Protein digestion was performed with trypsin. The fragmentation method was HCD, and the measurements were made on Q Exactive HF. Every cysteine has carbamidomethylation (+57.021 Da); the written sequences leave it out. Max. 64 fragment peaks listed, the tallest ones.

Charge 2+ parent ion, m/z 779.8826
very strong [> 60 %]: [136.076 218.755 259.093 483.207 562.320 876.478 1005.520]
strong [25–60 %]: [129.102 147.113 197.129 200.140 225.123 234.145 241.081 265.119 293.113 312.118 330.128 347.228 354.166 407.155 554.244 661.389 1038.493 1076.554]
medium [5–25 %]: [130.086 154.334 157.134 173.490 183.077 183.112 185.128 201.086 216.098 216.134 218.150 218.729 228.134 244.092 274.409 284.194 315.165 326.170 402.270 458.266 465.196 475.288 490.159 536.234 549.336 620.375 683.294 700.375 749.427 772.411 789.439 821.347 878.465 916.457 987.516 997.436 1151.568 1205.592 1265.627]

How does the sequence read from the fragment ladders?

The precursor has m/z 779.8826 and charge 2+, which gives a neutral mass of 1557.751 Da.

y series from the C-terminal end, starting value H2O + H+ (19.018):
y1 147.113: +128.095 = K
y2 234.145: +87.032 = S
y3 347.228: +113.083 = L/I
y4 475.288: +128.060 = Q
y5 562.320: +87.032 = S
y6 661.389: +99.069 = V
y7 789.439: +128.050 = Q
y8 876.478: +87.039 = S
y9 1005.520: +129.042 = E
y10 1076.554: +71.034 = A
y11 1205.592: +129.038 = E
Subtracting the last y ion from MH+: 353.17 = a gap, left open

b ions in order from the N-terminus, measured from a proton (1.007):
b? 225.123: +224.116 = a gap, left open
b? 354.166: +129.043 = E
b? 483.207: +129.041 = E
b? 554.244: +71.037 = A
b? 683.294: +129.050 = E
b? 997.436: +314.142 = a gap that fits Q + W (order open)

Combined: <224.116>EEAESQVSQLSK. These steps give only the mass of each gap. L = Leu or Ile.

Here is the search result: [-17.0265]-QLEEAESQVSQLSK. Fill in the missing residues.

224.116 Da is [-17.0265]-QL, whose residues add up to 224.116.
Calculated mass 1557.752 Da; observed 1557.751 Da.

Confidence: secure
Assignments: 147.113 is y1; 234.145 is y2; 347.228 is y3; 475.288 is y4; 562.320 is y5; 661.389 is y6; 789.439 is y7; 876.478 is y8; 1005.520 is y9; 1076.554 is y10; 1205.592 is y11; 225.123 is b2; 354.166 is b3; 483.207 is b4; 554.244 is b5; 683.294 is b6; 997.436 is b9; 129.102 is y1-H2O; 130.086 is y1-NH3; 216.134 is y2-H2O; 458.266 is y4-NH3; 772.411 is y7-NH3; 987.516 is y9-H2O; 465.196 is b4-H2O; 536.234 is b5-H2O; 197.129 is a2; 326.170 is a3; 183.077 is int. EA-H2O; 200.140 is int. QV-CO; 201.086 is int. EA; 216.098 is int. SQ; 228.134 is int. QV; 241.081 is int. EE-H2O; 259.093 is int. EE; 312.118 is int. EEA-H2O; 315.165 is int. SQV; 330.128 is int. EEA
Likely co-fragmented peptide: YENICEEAFALAK (2+, m/z 779.37): 218.150 is y2; 293.113 is b2; 402.270 is y4; 407.155 is b3; 549.336 is y5; 620.375 is y6; 878.465 is y8; 1038.493 is y9; 1151.568 is y10; 1265.627 is y11